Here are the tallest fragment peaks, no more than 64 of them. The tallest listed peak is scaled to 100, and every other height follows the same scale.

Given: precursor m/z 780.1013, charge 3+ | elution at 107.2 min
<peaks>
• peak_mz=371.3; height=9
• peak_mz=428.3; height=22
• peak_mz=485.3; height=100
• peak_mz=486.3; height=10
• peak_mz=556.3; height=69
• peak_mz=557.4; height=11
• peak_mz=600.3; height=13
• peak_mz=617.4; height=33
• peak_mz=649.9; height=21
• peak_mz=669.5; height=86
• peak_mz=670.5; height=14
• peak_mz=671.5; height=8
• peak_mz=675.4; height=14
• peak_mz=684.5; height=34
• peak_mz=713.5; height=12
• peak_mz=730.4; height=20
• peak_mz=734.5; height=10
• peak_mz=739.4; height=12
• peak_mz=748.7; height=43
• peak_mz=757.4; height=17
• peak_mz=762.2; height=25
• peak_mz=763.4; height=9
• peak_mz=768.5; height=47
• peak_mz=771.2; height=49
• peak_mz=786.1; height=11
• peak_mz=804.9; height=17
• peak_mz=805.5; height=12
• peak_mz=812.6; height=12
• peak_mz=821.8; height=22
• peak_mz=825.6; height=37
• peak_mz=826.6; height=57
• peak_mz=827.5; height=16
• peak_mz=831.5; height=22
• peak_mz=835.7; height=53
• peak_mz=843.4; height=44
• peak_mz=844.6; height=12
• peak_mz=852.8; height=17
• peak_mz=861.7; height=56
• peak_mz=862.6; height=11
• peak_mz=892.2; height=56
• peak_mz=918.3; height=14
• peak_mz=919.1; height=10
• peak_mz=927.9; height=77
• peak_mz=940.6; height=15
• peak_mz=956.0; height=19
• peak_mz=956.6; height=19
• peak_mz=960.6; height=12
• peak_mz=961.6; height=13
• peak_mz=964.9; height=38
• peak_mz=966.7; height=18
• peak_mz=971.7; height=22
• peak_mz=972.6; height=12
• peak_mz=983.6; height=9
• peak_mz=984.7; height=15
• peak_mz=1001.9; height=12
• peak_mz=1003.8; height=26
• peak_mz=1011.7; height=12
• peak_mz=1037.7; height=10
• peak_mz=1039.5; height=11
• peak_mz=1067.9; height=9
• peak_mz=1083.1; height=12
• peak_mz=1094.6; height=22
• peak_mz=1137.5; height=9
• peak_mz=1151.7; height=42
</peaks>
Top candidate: [Carbamidomethyl]-FGAGNILLKPASEGTGVIAGGPVR (uncertain, 45%)
Marked peaks: y5 (485.3); y7 (669.5); b19(2+) (927.9); y6 (556.3); b17-H2O(2+) or b8-NH3 (826.6); y18(2+) (861.7); b18(2+) (892.2); b17(2+) (835.7); y8 (768.5); b8 (843.4); y16(2+) (748.7); y9 (825.6); y15(2+) (684.5); b6 (617.4); y21(2+) (1003.8); y4 (428.3); b9 (971.7); b7 (730.4); b20(2+) (956.0); y17(2+) (804.9); b15(2+) (757.4); b21(2+) (984.7); y7 13C (670.5); y19(2+) (918.3); y13(2+) or b6-NH3 (600.3); b7-NH3 (713.5); b9 13C (972.6); b8 13C (844.6); y22(2+) (1039.5); b16(2+) (786.1); y6 13C (557.4); y5 13C (486.3); y23(2+) (1067.9); y11 (983.6); y3 (371.3)

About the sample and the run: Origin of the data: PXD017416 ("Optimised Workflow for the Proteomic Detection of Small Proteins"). The sample was obtained from Bacillus subtilis subsp. subtilis str. 168. Conditions of this sample: strain: 168 trp+; material: cells; extract: trypsin digest; method: LTQ Orbitrap Elite, CID. Proteins were proteolysed with trypsin. These are CID spectra. MS2 resolution: low (0.5 m/z tolerance).